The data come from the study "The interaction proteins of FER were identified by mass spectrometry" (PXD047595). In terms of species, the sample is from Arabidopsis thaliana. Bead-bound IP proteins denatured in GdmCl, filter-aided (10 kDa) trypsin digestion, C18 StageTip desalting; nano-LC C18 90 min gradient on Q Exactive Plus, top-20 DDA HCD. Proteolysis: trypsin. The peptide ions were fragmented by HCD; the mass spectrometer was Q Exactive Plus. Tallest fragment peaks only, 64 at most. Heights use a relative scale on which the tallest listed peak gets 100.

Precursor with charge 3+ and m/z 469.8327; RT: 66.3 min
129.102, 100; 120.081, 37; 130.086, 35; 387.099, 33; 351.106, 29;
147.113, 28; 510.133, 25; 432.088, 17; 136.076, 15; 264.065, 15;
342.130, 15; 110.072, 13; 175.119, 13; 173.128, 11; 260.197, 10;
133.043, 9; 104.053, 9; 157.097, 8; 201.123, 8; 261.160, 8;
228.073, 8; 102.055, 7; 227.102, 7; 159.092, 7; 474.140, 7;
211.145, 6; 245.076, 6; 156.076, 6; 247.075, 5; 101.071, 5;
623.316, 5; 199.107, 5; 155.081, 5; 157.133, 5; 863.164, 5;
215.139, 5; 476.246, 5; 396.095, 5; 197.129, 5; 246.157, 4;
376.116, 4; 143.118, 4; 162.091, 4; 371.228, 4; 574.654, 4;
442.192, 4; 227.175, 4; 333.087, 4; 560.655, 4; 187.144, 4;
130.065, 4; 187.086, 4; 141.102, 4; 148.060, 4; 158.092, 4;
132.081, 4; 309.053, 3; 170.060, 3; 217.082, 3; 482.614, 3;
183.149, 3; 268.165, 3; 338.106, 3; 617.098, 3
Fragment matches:
mz,ion
102.055,Imm-E
104.053,Imm-M
129.102,a2
130.086,y1-NH3
133.043,Imm-C(cam)
147.113,y1
157.097,b2
260.197,y2
371.228,y3-H2O
376.116,int(MDE)
Top candidate: GVC[Carbamidomethyl]GDMDMDEIK with a calcium ion in place of two protons (+37.947 Da) (unlocalised)
Confidence in the match: long shot, 30%
Other possibilities: none found
Measured neutral mass: 1406.476 Da